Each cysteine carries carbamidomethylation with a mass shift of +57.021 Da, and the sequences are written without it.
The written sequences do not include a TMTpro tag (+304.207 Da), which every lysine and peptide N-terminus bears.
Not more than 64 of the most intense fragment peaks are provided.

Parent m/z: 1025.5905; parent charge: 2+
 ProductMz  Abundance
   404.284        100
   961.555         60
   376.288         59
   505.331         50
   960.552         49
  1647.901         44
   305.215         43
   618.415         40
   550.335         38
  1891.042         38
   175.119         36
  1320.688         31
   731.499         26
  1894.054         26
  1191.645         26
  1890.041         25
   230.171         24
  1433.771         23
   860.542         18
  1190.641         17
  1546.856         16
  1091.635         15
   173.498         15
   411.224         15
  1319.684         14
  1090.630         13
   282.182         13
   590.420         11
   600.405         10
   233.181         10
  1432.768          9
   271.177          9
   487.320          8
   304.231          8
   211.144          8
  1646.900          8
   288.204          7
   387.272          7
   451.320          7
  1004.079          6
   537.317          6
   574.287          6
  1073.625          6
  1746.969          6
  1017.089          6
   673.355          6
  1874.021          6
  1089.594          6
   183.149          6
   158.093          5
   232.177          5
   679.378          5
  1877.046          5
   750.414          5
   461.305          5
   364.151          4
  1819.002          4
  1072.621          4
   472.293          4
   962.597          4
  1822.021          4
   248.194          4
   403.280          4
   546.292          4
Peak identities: 404.284 [b1], 961.555 [y8 isotope], 376.288 [a1], 505.331 [b2], 960.552 [y8], 305.215 [tag ion], 618.415 [b3], 550.335 [y4], 175.119 [y1], 731.499 [b4], 1191.645 [y10 isotope], 860.542 [b5], 1190.641 [y10], 1091.635 [b7 isotope], 411.224 [internal-EPLA], 1319.684 [y11], 1090.630 [b7], 282.182 [internal-PLA], 590.420 [a3], 600.405 [b3-18], 1432.768 [y12], 271.177 [y2-17], 487.320 [b2-18], 211.144 [internal-PL], 1646.900 [y14], 288.204 [y2], 387.272 [y3], 574.287 [internal-PLAEY], 673.355 [internal-PLAEYV], 1089.594 [y9], 183.149 [internal-PL-28], 158.093 [y1-17], 679.378 [y5], 750.414 [y6], 364.151 [internal-AEY], 1072.621 [b7-18]
Matches:
1. VTLIETEPLAEYVIR 99%
Calculated mass: 2049.1682 Da; Error: -0.9 ppm; Explained intensity: 69%; Bonds covered: 13 of 14; Species: Rattus norvegicus

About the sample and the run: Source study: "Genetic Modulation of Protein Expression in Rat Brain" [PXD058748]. Origin (species): Rattus norvegicus. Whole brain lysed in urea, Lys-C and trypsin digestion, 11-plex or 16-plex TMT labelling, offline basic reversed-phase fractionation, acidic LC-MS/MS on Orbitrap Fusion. Recorded for this sample: material: whole brain. Proteolysis was carried out with trypsin. Instrument: Orbitrap Fusion (fragmentation by HCD).